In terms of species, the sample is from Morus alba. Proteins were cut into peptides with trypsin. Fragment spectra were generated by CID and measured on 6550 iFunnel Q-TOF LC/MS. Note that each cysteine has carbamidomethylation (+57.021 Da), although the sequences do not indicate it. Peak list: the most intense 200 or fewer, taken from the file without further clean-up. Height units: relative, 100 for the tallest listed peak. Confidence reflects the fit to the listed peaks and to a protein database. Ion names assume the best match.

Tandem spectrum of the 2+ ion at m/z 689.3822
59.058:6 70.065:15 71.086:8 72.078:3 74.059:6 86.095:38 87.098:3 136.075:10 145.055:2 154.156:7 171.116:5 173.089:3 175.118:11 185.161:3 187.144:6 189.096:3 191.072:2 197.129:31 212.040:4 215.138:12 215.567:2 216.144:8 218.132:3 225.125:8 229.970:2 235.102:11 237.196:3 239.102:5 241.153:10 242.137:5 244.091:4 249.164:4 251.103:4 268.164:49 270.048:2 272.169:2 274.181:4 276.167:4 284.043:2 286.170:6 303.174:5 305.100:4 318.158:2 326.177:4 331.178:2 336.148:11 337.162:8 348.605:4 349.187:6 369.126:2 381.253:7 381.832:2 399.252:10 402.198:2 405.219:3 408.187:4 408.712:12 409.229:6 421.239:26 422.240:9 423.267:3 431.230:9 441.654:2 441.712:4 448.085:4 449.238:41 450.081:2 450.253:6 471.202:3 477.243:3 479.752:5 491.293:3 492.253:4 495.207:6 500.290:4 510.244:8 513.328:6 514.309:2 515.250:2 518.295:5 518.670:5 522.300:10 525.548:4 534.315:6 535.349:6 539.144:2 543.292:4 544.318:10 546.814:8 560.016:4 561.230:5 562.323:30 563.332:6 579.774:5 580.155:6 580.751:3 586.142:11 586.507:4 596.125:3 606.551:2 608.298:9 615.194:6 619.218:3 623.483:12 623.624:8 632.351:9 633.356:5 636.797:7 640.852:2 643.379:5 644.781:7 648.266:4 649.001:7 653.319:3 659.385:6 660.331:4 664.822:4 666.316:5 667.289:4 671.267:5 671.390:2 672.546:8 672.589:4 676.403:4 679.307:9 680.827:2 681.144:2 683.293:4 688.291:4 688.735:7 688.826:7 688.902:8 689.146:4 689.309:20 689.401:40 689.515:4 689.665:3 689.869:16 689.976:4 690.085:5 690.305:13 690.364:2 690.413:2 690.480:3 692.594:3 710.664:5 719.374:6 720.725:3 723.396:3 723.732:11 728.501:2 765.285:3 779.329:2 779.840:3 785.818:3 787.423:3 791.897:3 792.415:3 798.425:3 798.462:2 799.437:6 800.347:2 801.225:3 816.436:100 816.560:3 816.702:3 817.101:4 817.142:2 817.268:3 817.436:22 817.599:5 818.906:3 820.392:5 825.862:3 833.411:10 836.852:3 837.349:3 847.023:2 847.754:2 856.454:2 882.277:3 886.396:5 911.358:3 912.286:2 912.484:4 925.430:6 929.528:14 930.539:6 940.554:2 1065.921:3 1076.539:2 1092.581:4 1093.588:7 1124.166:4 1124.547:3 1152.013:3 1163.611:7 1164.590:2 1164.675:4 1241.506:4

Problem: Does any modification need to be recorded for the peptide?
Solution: Negative.

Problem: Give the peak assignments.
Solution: y1 +R (175.12), y6 (632.35), y7 +S (719.37), y8 +P (816.44), y9 +L (929.53), y10 +Y (1092.58), y11 +A (1163.61), b2 +IT (215.14), b3 +A (286.17), b4 +Y (449.24), b5 +L (562.32), b6 +P (659.39), y8-H2O (798.43), y9-NH3 (912.48), b2-H2O (197.13), b3-H2O (268.16), b4-H2O (431.23), b5-H2O (544.32), a2 (187.14), immonium P (70.07), immonium V (72.08), immonium T (74.06), immonium L/I (86.10), immonium Y (136.08), immonium L/I isotope (87.10), b5 isotope (563.33), y6 isotope (633.36)

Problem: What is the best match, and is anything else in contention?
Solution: ITAYLPSGGPFVR
Chance of being right: 99%

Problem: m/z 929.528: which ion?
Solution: It is y9 at m/z 929.528: the last 9 residues (LPSGGPFVR), charge 1+.

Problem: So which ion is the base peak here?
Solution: The annotation at m/z 816.436 is y8, which stands for the last 8 residues (PSGGPFVR), charge 1+.

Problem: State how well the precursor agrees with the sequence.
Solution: The calculated m/z equals 689.3799; accordingly, the error equals +3.3 ppm.

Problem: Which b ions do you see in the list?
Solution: b2, b3, b4, b5 and b6.